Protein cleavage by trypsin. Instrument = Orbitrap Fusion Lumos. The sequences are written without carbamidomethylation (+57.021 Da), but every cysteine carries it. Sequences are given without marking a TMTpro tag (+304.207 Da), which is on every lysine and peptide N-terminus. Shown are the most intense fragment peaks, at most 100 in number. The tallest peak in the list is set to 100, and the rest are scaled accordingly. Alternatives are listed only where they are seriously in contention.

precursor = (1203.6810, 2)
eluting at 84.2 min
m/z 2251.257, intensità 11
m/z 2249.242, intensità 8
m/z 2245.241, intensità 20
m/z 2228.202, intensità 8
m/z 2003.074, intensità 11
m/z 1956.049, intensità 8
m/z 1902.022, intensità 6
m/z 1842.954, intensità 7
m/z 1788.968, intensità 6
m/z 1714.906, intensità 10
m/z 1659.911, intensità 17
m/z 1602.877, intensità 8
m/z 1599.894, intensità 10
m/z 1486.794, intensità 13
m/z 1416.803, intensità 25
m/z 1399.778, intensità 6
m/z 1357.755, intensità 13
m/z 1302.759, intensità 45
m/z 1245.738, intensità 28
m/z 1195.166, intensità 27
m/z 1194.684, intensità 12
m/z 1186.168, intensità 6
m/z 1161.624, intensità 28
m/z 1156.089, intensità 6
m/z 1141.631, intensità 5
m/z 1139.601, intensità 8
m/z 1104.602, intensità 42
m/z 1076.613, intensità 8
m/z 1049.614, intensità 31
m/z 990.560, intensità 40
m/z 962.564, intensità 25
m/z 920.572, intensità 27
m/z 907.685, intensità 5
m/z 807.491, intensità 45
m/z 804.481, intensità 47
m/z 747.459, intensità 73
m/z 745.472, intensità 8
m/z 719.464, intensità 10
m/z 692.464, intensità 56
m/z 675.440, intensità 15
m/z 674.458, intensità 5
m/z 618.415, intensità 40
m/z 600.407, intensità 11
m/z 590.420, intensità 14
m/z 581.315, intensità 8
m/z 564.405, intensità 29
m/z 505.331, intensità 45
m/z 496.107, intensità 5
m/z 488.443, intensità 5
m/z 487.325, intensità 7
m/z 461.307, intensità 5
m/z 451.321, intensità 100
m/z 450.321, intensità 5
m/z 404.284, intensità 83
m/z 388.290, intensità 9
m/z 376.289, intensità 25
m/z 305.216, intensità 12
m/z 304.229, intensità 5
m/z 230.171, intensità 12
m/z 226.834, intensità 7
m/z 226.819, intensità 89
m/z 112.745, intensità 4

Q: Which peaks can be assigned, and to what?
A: 451.321 = y1 | 564.405 = y2 | 692.464 = y3 | 807.491 = y4 | 920.572 = y5 | 1049.614 = y6 | 1245.738 = y8 | 1302.759 = y9 | 1416.803 = y10 | 1602.877 = y11 | 1659.911 = y12 | 1902.022 = y14 | 2003.074 = y15 | 404.284 = b1 | 505.331 = b2 | 618.415 = b3 | 747.459 = b4 | 804.481 = b5 | 990.560 = b6 | 1104.602 = b7 | 1161.624 = b8 | 1357.755 = b10 | 1486.794 = b11 | 1714.906 = b13 | 1842.954 = b14 | 1956.049 = b15 | 674.458 = y3-H2O | 675.440 = y3-NH3 | 1399.778 = y10-NH3 | 487.325 = b2-H2O | 600.407 = b3-H2O | 376.289 = a1 | 590.420 = a3 | 719.464 = a4 | 962.564 = a6 | 1076.613 = a7 | 1194.684 = precursor-H2O++ | 1195.166 = precursor-NH3++ | 305.216 = intact tag

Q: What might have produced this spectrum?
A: VTIEGWNGPVEIDQIK
Confidence: secure, 99%

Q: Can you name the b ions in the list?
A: b1, b2, b3, b4, b5, b6, b7, b8, b10, b11, b13, b14 and b15.

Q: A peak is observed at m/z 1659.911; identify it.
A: Ion: y12. m/z: 1659.911. Corresponds to the last 12 residues (GWNGPVEIDQIK), charge 1+.